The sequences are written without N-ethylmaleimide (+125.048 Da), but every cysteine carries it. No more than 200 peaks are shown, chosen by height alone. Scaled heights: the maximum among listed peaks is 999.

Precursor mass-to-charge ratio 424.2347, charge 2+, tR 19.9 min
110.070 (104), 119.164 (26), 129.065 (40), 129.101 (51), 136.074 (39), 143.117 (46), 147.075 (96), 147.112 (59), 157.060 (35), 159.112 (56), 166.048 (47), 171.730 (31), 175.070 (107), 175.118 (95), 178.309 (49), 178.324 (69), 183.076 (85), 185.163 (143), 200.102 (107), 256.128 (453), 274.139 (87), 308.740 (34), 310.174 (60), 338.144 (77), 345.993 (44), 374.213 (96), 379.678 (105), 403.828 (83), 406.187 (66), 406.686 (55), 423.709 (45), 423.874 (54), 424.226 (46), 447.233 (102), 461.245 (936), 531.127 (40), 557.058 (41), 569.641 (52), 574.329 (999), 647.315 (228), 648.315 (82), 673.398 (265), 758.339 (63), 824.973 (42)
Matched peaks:
175.118 → y1
374.213 → y3
461.245 → y4
574.329 → y5
673.398 → y6
175.070 → b2
274.139 → b3
157.060 → b2-H2O
256.128 → b3-H2O
147.075 → a2
200.102 → internal AQ
Peptide matches: {"SSVISAQR": "firm, 99%"}
Modifications: none
Elemental formula: C34H62N12O13
Calculated monoisotopic mass: 846.4559 Da
Cleavages seen: 5 of 7
Measured neutral mass: 846.455 Da

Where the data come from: Species listed for the study: Yarrowia lipolytica and Rhodotorula toruloides. The sample: strain: IFO0880; material: cells; method: label-free data-dependent acquisition, Orbitrap Fusion Lumos. Digestion enzyme: trypsin. These are HCD spectra.